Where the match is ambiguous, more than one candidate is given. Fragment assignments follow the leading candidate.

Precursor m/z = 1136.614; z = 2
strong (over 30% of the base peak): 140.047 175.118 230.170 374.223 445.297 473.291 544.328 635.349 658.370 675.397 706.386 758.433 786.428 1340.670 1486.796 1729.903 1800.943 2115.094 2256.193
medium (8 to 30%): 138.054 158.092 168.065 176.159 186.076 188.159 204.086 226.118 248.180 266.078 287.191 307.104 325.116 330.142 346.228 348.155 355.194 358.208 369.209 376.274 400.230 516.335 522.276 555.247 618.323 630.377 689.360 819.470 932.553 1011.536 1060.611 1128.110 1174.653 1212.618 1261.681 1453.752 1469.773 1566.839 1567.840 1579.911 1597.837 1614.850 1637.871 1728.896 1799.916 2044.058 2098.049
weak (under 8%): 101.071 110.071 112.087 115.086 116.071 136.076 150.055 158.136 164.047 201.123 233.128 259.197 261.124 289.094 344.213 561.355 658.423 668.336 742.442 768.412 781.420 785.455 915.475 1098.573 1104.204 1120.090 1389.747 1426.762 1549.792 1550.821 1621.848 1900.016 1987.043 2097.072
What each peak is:
- y1 +R, 175.118
- y5, 635.349
- y6 +A, 706.386
- y7 +I, 819.470
- y8 +I, 932.553
- y9 +Q, 1060.611
- y10 +N, 1174.653
- y11 +S, 1261.681
- y12 +Q, 1389.747
- y13 +P, 1486.796
- y14 +Q, 1614.850
- y15 +N, 1728.896
- b1 +(+229.16)-G, 287.191
- b2 +S, 374.223
- b3 +V, 473.291
- b4 +A, 544.328
- b5 +N, 658.370
- b6 +Q, 786.428
- b8 +PQ, 1011.536
- b9 +S, 1098.573
- b10 +N, 1212.618
- b11 +Q, 1340.670
- b12 +I, 1453.752
- b13 +I, 1566.839
- b14 +A, 1637.871
- y1-NH3, 158.092
- y3-NH3, 358.208
- y5-NH3, 618.323
- y6-NH3, 689.360
- y13-NH3, 1469.773
- y14-NH3, 1597.837
- b6-H2O, 768.412
- a1, 259.197
- a2, 346.228
- a3, 445.297
- a4, 516.335
- a5, 630.377
- a6, 758.433
- internal SL, 201.123
- internal QP, 226.118
- internal PY-CO, 233.128
- internal PY, 261.124
- internal QSN, 330.142
- internal PYS, 348.155
- internal PQSNQ, 555.247
- internal PQSNQI, 668.336
- imm(Q), 101.071
- imm(R-NH3), 112.087
- imm(Y), 136.076
- intact tag, 230.170
Possible peptides:
1. (+229.16)-GSVANQPQSNQIIAPYSLR (confidence 99%)
Modifications: a TMT 6/10/11-plex tag on the N-terminus | Formula: C96[13C]4H163N28[15N]O31 | Monoisotopic mass: 2271.2174 Da | Matched intensity: 65% | Organism: Nematostella vectensis | Neutral mass: 2271.213 Da

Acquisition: The specimen is from Nematostella vectensis. Sample details: material: decellularized mesoglea (extracellular matrix). Digestion: trypsin. Instrument of acquisition: Q Exactive.